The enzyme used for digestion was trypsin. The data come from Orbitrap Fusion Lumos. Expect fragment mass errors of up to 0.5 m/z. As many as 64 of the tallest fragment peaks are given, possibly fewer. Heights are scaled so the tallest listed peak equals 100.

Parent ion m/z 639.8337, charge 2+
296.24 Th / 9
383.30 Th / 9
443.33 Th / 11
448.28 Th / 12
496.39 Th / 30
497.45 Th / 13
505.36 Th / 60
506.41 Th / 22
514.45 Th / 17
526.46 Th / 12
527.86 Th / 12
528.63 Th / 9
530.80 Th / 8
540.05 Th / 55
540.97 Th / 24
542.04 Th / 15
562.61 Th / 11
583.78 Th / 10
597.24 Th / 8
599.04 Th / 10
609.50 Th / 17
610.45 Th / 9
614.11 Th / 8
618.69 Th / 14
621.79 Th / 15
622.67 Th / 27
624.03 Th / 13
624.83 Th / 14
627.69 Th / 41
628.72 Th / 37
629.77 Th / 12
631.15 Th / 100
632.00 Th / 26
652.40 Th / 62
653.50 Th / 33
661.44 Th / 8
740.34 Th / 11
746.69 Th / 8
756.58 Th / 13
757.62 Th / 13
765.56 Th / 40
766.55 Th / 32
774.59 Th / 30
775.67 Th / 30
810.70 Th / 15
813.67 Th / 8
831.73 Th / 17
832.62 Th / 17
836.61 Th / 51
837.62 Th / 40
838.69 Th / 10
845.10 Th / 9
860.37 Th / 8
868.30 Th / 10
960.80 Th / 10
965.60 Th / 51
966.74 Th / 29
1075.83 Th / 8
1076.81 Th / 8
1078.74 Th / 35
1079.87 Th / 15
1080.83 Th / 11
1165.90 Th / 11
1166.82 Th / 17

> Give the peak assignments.
631.15 (precursor-H2O 2+), 652.40 (y6), 505.36 (y5), 540.05 (y10 2+), 836.61 (y8), 965.60 (y9), 765.56 (y7), 1078.74 (y10), 653.50 (y6 isotope), 774.59 (b7), 496.39 (b5-H2O), 966.74 (y9 isotope), 506.41 (y5 isotope), 609.50 (b6-H2O), 514.45 (b5), 831.73 (b8), 1079.87 (y10 isotope), 756.58 (b7-H2O), 497.45 (b5-H2O isotope), 448.28 (y4), 443.33 (b4), 383.30 (y7 2+), 296.24 (b3-H2O), 813.67 (b8-H2O)

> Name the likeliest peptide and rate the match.
* ISIEALFGEDGK (confident)

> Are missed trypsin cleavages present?
Missed sites: 0.

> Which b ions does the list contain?
b4, b5, b7 and b8.